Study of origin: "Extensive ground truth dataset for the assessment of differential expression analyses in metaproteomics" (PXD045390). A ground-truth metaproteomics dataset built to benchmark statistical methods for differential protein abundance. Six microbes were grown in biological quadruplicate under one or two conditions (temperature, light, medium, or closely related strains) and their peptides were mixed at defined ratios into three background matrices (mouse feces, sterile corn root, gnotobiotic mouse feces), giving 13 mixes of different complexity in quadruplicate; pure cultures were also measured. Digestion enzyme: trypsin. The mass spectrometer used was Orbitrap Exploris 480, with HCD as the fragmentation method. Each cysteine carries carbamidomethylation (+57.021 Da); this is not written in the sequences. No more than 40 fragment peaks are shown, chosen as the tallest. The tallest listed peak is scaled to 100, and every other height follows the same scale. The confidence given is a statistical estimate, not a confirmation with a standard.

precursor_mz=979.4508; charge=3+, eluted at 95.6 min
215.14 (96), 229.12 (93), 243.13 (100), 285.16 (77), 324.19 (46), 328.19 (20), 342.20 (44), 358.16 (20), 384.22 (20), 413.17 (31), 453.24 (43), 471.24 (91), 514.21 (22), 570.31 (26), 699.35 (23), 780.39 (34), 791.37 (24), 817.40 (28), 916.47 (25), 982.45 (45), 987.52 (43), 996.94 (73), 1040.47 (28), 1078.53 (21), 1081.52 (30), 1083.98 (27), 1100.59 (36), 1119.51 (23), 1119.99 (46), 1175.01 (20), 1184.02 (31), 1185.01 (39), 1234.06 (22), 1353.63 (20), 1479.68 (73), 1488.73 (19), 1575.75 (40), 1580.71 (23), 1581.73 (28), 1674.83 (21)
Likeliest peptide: EIVEVEASSPEADTPWDVSDASSEMKK
ID confidence: near certain, 99%
Competing matches: n/a
Mods: none
Bonds covered: 13 of 26
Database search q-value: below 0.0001
Measured neutral mass: 2935.331 Da
Labelled peaks: a_2 at 215.14, internal VE at 229.12, b_2 at 243.13, b_3-H2O at 324.19, internal VEV at 328.19, b_3 at 342.20, internal EVE at 358.16, internal PEAD at 413.17, b_4-H2O at 453.24, b_4 at 471.24, internal PEADT at 514.21, b_5 at 570.31, b_6 at 699.35, y_7 at 780.39, y_9 at 982.45, y_18 2+ at 996.94, y_19 2+ at 1040.47, y_10 at 1081.52, y_20 2+ at 1083.98, y_21 2+ at 1119.51, y_22-H2O 2+ at 1175.01, y_22 2+ at 1184.02, y_13 at 1479.68, y_14 at 1580.71, y_14 13C at 1581.73